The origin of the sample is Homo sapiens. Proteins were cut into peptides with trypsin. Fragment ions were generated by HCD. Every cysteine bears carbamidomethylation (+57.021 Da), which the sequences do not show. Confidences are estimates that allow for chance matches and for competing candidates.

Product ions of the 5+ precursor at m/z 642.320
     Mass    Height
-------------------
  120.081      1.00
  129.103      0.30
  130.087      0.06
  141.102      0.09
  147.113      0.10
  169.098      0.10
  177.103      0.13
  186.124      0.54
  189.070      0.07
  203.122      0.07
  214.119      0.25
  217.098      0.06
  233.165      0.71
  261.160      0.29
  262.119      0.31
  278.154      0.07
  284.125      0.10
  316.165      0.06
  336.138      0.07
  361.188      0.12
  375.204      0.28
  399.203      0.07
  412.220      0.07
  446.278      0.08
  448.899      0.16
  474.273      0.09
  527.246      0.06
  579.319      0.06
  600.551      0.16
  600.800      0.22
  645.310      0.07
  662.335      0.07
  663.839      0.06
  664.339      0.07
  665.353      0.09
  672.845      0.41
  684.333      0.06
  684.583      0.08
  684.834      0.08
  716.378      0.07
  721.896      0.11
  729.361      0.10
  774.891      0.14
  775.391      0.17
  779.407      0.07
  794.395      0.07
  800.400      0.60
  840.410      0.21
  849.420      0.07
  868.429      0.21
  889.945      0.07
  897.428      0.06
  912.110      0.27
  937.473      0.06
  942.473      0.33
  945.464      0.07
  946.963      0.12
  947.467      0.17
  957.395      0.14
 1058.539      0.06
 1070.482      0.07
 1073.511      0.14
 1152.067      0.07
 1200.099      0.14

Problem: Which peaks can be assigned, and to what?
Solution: 147.113 = y1, 278.154 = y2, 579.319 = y5, 716.378 = y6, 942.473 = y8, 1073.511 = y9, 665.353 = y11++, 721.896 = y12++, 779.407 = y13++, 1058.539 = y17++, 1200.099 = y20++, 800.400 = y20+++, 849.420 = y21+++, 868.429 = y22+++, 912.110 = y23+++, 261.160 = b2, 375.204 = b3, 474.273 = b4, 662.335 = b6, 129.103 = y1-H2O, 130.087 = y1-NH3, 645.310 = b6-NH3, 233.165 = a2, 446.278 = a4, 141.102 = int(PA-CO), 169.098 = int(PA), 186.124 = int(NV-CO), 189.070 = int(MG), 214.119 = int(NV), 262.119 = int(FN), 284.125 = int(PAD), 316.165 = int(FPA), 336.138 = int(MGF), 361.188 = int(FNV), 412.220 = int(PADK), 527.246 = int(PADKD), 120.081 = imm(F)

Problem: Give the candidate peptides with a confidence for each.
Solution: IFNVMGFPADKDWEDIKKMPEHSTLMK [99%]

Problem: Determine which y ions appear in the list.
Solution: y1, y2, y5, y6, y8, y9, y11, y12, y13, y17, y20, y21, y22 and y23.

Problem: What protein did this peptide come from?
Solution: Cyclin-dependent kinase 8 (CDK8, P49336), residues 255 to 281.

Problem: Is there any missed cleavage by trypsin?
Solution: 3 found, after K11, K17 and K18.